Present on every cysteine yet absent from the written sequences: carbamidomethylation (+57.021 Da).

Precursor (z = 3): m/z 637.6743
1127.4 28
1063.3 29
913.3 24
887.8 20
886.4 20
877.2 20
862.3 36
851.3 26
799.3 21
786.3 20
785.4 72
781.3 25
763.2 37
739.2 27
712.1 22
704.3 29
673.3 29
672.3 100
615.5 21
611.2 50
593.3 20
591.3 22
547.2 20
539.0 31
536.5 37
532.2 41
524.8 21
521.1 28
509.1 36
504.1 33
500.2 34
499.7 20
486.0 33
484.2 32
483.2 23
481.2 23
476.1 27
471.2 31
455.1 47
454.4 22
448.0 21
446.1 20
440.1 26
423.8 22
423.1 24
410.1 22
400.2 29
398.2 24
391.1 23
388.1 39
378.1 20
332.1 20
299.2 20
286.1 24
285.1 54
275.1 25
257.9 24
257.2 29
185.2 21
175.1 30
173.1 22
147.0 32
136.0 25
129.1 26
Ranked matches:
- HFPTQTSQAQLGQVIQK (firm)
Elemental formula: C84H135N25O26
Calculated monoisotopic mass: 1910.0010 Da
Mass error: +0.0 ppm
Explained intensity: 33%
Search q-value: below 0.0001
Stretches of unproven order: P3-T4, T6-S7, Q8-A9, G12-V14
Ions assigned: 147.0 = y1, 275.1 = y2, 388.1 = y3, 672.3 = y6, 785.4 = y7, 913.3 = y8, 887.8 = y16(2+), 285.1 = b2, 483.2 = b4, 611.2 = b5, 799.3 = b7, 400.2 = b7(2+), 500.2 = b9(2+), 593.3 = b5-18, 781.3 = b7-18, 673.3 = y6 iso1, 786.3 = y7 iso1

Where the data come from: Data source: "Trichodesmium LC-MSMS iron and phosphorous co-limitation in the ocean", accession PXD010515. The sample under study is from Trichodesmium erythraeum IMS101. Conditions of this sample: strain: IMS101. Digestion was done with trypsin. The measurements were made on Orbitrap Fusion. MS2 resolution: low (0.5 m/z tolerance).